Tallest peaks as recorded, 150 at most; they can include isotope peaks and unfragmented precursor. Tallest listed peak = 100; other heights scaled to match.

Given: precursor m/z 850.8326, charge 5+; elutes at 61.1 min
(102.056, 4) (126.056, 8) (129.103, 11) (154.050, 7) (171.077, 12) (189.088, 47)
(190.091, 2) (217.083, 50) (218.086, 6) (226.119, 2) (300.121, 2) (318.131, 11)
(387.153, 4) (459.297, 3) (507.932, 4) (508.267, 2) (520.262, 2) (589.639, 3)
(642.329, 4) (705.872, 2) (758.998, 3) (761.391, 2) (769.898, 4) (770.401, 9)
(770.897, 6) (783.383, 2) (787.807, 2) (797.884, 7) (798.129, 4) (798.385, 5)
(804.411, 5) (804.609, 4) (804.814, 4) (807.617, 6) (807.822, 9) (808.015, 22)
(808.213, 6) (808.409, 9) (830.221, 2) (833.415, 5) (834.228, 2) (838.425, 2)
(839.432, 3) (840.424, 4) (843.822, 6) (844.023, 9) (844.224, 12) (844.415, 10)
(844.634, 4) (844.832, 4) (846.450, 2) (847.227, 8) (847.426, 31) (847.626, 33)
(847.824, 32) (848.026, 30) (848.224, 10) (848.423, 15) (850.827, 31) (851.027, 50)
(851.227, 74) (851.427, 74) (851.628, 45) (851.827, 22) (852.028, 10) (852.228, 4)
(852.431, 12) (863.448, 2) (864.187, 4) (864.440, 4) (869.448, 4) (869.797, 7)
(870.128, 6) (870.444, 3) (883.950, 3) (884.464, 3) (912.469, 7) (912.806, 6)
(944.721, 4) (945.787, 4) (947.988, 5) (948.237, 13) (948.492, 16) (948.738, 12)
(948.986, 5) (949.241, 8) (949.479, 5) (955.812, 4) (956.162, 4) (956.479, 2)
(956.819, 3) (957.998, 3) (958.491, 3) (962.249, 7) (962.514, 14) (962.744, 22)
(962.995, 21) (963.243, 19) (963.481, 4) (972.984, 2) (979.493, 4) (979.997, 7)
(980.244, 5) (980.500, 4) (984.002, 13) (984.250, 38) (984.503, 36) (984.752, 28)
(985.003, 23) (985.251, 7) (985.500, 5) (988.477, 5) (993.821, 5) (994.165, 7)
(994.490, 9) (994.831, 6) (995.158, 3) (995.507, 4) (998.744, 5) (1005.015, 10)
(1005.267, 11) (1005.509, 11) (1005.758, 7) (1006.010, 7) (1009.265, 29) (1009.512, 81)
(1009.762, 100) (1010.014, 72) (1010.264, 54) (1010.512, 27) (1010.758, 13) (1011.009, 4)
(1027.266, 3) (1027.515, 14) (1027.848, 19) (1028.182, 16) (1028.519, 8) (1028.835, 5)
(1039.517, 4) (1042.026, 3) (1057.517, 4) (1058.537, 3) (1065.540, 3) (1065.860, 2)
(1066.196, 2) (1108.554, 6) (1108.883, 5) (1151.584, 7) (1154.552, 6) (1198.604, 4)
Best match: SETSGPQIKELTDEEAERLQLEIDQKKDAENHEAQLK (highly likely)
Formula: C178H293N51O69
Calculated mass: 4249.0986 Da
Precursor mass error: +6.6 ppm
Share of listed intensity explained: 38%
Cleavages seen: 16 of 36
Source protein: Nuclear migration protein nudC (NUDC, Q9Y266)
Position in protein: 97-133
Residues whose order the peaks leave open: S1-E2, S4-E10, D13-E14, A16-Q20, I23-D24, A29-E30, N31-E33, A34-K37
Assigned peaks: 459.297 y4, 839.432 y7, 1039.517 y9, 520.262 y9++, 1154.552 y10, 705.872 y12++, 769.898 y13++, 883.950 y15++, 589.639 y15+++, 948.492 y16++, 1005.015 y17++, 869.448 y22+++, 912.469 y23+++, 993.821 y25+++, 1027.515 y26+++, 807.617 y35^5, 217.083 b2, 318.131 b3, 1057.517 b10, 129.103 y1-H2O, 761.391 y13-NH3++, 300.121 b3-H2O, 387.153 b4-H2O, 189.088 a2, 847.227 precursor-H2O^5, 847.426 precursor-NH3^5, 850.827 precursor^5, 102.056 imm(E), 190.091 a2 isotope, 218.086 b2 isotope, 807.822 y35^5 isotope, 847.626 precursor-NH3^5 isotope, 847.824 precursor-NH3^5 2nd isotope, 848.026 precursor-NH3^5 3rd isotope, 851.027 precursor^5 isotope, 851.227 precursor^5 2nd isotope, 851.427 precursor^5 3rd isotope, 912.806 y23+++ isotope, 948.986 y16++ isotope, 949.479 y16++ 2nd isotope, 1005.509 y17++ isotope, 1006.010 y17++ 2nd isotope, 1027.848 y26+++ isotope, 1028.182 y26+++ 2nd isotope, 1028.519 y26+++ 3rd isotope

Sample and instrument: Organism of origin: Homo sapiens. Experimental condition: extract: whole proteome; method: triplex SILAC (light/medium/heavy), basic reversed-phase fractionation, Q Exactive; silac mix: light DMSO, medium lenalidomide 1 uM, heavy lenalidomide 10 uM; fraction: 15. The peptides result from digestion with trypsin. Which fragmentation method? HCD.